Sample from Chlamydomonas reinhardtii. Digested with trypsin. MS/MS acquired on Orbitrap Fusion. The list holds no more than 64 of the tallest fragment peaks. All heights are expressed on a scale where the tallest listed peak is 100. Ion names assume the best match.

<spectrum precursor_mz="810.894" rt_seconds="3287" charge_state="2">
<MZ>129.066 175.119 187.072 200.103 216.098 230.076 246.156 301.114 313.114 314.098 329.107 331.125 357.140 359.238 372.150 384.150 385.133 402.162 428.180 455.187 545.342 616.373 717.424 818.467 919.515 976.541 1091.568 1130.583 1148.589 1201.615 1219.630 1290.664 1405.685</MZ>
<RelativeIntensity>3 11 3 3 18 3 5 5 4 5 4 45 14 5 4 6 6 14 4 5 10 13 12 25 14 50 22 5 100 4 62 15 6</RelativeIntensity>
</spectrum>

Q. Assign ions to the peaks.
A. y1 +R 175.12, y2 +A 246.16, y3 +L 359.24, y5 +SV 545.34, y6 +A 616.37, y7 +T 717.42, y8 +T 818.47, y9 +T 919.52, y10 +G 976.54, y11 +D 1091.57, y12 +G 1148.59, y13 +A 1219.63, y14 +A 1290.66, y15 +D 1405.69, b2 +TN 216.10, b3 +D 331.13, b4 +A 402.16, y12-H2O 1130.58, y13-H2O 1201.62, b3-H2O 313.11, b3-NH3 314.10, b4-H2O 384.15, b4-NH3 385.13, b5-H2O 455.19, int AG 129.07, int DA 187.07, int AAG 200.10, int ND 230.08, int NDA 301.11, int NDAA 372.15

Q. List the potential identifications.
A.
* TNDAAGDGTTTASVLAR, probability 0.99

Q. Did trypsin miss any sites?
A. It has none.